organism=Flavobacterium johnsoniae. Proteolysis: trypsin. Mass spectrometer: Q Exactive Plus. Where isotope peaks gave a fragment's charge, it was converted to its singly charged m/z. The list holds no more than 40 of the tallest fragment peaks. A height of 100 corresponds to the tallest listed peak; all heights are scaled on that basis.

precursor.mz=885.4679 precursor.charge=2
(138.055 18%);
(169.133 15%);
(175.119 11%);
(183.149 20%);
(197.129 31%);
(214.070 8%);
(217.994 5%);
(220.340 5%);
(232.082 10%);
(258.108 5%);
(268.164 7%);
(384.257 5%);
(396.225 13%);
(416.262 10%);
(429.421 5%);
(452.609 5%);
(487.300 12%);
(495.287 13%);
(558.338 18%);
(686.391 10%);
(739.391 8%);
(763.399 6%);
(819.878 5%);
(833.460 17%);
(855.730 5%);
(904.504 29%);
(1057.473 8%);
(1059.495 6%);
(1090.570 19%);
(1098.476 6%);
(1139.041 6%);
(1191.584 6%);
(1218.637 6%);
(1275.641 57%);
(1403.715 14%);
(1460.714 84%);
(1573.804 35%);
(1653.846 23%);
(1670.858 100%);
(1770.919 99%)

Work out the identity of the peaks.
175.119 [y1], 416.262 [y3], 487.300 [y4], 558.338 [y5], 686.391 [y6], 833.460 [y7], 904.504 [y8], 1090.570 [y9], 1218.637 [y10], 1275.641 [y11], 1403.715 [y12], 1460.714 [y13], 1573.804 [y14], 1670.858 [y15], 197.129 [b2], 495.287 [b5], 1653.846 [y15-NH3], 169.133 [a2], 258.108 [internal-E[Carbamidomethyl]A], 268.164 [internal-PIG], 396.225 [internal-PIGQ]

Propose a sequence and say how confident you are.
- VPIGQGQE[Carbamidomethyl]AFQAAQLR (fairly high, 90%)

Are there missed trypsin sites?
No missed sites.

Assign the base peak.
m/z 1670.858 is y15: the last 15 residues (PIGQGQEAFQAAQLR), charge 1+.

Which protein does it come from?
Dipeptidyl aminopeptidase/acylaminoacyl peptidase (SAMN05444388_111135, A0A1M5THK4), residues 581 to 596; number of other genes with the same peptide: 1.

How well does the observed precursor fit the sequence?
The mass error is -0.4 ppm, as the calculated m/z is 885.4683.